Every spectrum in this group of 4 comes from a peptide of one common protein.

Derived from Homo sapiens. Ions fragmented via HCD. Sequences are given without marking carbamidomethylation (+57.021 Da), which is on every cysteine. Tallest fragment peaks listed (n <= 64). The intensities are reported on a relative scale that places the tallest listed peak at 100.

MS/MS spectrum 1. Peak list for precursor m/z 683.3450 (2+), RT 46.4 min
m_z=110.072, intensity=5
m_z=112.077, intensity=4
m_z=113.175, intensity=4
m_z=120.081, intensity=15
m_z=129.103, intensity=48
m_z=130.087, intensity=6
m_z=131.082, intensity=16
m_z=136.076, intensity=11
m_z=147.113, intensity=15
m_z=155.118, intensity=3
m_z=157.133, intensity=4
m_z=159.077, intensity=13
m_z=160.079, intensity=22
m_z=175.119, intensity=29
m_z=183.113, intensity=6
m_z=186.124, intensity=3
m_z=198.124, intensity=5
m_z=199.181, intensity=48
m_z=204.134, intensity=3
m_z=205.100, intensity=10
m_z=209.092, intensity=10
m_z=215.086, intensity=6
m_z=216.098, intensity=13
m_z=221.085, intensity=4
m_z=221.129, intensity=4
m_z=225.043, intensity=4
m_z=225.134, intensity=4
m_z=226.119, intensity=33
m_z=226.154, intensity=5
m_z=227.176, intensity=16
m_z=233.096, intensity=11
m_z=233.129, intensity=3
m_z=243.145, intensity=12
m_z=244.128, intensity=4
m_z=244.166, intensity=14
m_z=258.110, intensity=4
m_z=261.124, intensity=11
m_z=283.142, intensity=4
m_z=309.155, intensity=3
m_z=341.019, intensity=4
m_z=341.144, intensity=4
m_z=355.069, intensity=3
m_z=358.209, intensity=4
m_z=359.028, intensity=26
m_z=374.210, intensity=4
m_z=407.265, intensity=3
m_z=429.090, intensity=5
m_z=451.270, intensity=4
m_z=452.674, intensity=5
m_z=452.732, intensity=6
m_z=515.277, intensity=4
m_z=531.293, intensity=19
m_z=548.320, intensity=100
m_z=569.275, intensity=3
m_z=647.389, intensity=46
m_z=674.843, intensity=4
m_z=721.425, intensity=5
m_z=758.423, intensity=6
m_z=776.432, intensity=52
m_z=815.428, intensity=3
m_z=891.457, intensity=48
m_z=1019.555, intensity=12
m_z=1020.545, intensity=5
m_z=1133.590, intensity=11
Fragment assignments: {"175.12": "y1+ +R", "451.27": "y3+ +YL", "548.32": "y4+ +P", "647.39": "y5+ +V", "776.43": "y6+ +E", "891.46": "y7+ +D", "1019.56": "y8+ +K", "1133.59": "y9+ +N", "233.10": "b2+ +MT", "531.29": "y4-NH3+", "758.42": "y6-H2O+", "215.09": "b2-H2O+", "205.10": "a2+", "216.10": "int(TN)", "233.13": "int(PY-CO)", "243.15": "int(NK)", "244.13": "int(KD)", "261.12": "int(PY)", "374.21": "int(PYL)", "136.08": "imm Y"}
Putative IDs:
1) MTNKDEVPYLR (prob. 99%)

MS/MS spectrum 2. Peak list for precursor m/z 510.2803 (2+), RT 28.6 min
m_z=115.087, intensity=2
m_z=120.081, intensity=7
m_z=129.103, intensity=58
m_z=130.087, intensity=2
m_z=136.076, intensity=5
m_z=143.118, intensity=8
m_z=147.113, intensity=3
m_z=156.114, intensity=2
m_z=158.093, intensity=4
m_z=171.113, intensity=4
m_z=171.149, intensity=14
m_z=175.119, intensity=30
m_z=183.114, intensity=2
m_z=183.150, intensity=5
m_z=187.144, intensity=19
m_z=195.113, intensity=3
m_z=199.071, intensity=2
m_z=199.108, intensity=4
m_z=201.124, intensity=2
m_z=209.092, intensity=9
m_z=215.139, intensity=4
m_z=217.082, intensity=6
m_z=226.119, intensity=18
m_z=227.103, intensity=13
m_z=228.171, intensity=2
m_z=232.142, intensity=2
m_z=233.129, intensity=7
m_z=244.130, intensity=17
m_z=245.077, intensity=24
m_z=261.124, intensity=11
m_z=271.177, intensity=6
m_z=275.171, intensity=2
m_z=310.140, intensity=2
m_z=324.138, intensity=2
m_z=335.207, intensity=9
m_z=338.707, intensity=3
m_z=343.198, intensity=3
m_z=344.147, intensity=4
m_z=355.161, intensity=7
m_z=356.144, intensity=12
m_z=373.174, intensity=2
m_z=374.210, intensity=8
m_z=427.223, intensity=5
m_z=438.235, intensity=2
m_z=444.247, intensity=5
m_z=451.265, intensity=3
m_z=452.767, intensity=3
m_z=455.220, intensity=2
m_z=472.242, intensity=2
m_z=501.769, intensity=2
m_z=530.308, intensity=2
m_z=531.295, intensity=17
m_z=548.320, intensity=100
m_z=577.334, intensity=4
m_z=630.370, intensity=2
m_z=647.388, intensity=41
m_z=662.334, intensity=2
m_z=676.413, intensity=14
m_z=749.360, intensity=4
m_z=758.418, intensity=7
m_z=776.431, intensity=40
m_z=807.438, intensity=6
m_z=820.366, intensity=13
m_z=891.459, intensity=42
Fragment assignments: {"175.12": "y1+ +R", "451.27": "y3+ +YL", "548.32": "y4+ +P", "647.39": "y5+ +V", "776.43": "y6+ +E", "891.46": "y7+ +D", "244.13": "b2+ +KD", "373.17": "b3+ +E", "472.24": "b4+ +V", "158.09": "y1-NH3+", "271.18": "y2-NH3+", "530.31": "y4-H2O+", "531.30": "y4-NH3+", "758.42": "y6-H2O+", "226.12": "b2-H2O+", "227.10": "b2-NH3+", "355.16": "b3-H2O+", "356.14": "b3-NH3+", "444.25": "a4+", "501.77": "p-NH3++", "217.08": "int(DE-CO)", "233.13": "int(PY-CO)", "245.08": "int(DE)", "261.12": "int(PY)", "344.15": "int(DEV)", "374.21": "int(PYL)", "136.08": "imm Y"}
Putative IDs:
1) KDEVPYLR (prob. 99%)

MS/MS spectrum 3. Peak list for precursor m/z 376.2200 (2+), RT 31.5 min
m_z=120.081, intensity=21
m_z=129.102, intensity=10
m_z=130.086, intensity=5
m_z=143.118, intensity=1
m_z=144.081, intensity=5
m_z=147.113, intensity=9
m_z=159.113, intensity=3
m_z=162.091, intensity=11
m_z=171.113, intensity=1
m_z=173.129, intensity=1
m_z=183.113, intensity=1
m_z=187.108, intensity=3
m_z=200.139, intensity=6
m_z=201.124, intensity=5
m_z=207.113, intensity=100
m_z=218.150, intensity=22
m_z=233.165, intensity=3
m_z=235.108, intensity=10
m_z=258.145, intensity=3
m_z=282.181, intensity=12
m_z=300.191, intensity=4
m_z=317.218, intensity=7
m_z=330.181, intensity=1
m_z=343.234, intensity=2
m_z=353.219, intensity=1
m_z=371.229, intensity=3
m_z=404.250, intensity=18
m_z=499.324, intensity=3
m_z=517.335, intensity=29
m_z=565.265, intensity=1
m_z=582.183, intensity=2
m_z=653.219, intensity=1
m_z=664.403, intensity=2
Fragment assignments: {"147.11": "y1+ +K", "218.15": "y2+ +A", "317.22": "y3+ +V", "404.25": "y4+ +S", "517.34": "y5+ +L", "664.40": "y6+ +F", "235.11": "b2+ +SF", "129.10": "y1-H2O+", "130.09": "y1-NH3+", "200.14": "y2-H2O+", "201.12": "y2-NH3+", "300.19": "y3-NH3+", "499.32": "y5-H2O+", "330.18": "b3-H2O+", "207.11": "a2+", "143.12": "int(VA-CO)", "159.11": "int(SV-CO)", "171.11": "int(VA)", "187.11": "int(SV)", "258.15": "int(SVA)", "371.23": "int(LSVA)", "120.08": "imm F"}
Putative IDs:
1) SFLSVAK (prob. 99%)

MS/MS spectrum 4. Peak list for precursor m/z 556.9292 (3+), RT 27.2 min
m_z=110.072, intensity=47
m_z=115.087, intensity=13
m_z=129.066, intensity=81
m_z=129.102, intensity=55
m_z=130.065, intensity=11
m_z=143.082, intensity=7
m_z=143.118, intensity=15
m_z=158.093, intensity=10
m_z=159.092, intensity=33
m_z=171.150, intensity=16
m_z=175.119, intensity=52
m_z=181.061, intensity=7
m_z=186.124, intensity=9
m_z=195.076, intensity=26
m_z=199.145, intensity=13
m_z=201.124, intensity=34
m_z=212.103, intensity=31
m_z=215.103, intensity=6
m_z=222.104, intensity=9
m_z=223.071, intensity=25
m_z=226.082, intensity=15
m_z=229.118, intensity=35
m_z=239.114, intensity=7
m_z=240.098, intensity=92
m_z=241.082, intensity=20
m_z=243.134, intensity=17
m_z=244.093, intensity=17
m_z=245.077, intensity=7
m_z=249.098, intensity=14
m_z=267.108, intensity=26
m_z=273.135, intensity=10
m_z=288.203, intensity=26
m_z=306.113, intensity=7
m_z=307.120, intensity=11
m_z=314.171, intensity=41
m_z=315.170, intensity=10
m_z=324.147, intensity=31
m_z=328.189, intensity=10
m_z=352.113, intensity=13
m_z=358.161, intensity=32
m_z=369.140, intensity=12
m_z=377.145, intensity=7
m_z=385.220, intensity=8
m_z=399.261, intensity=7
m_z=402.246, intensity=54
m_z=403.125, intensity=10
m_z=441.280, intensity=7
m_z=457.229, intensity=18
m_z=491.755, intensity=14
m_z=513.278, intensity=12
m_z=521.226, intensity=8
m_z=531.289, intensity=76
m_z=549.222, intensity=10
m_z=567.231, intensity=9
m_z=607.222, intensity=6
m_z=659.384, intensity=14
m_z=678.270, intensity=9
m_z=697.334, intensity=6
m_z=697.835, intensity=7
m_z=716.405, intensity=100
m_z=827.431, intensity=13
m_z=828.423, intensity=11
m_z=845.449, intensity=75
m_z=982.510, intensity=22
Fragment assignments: {"175.12": "y1+ +R", "288.20": "y2+ +I", "402.25": "y3+ +N", "531.29": "y4+ +E", "659.38": "y5+ +K", "716.41": "y6+ +G", "845.45": "y7+ +E", "982.51": "y8+ +H", "491.76": "y8++", "158.09": "y1-NH3+", "385.22": "y3-NH3+", "513.28": "y4-H2O+", "827.43": "y7-H2O+", "828.42": "y7-NH3+", "697.33": "y11-H2O++", "240.10": "b2-H2O+", "241.08": "b2-NH3+", "369.14": "b3-H2O+", "186.12": "int(GK)", "226.08": "int(EN-H2O)", "239.11": "int(HE-CO)", "244.09": "int(EN)", "249.10": "int(HE-H2O)", "267.11": "int(HE)", "324.15": "int(WH)", "567.23": "int(ENWH)", "110.07": "imm H", "159.09": "imm W", "697.84": "y11-H2O++ isotope"}
Putative IDs:
1) EQENWHEGKENIR (prob. 99%)

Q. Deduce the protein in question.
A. Cytosol aminopeptidase (LAP3, P28838).

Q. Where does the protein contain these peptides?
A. EQENWHEGKENIR (110-122), SFLSVAK (247-253), MTNKDEVPYLR (486-496), KDEVPYLR (489-496).

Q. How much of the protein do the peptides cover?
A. The peptides include 31 of the 519 residues of the protein (6%).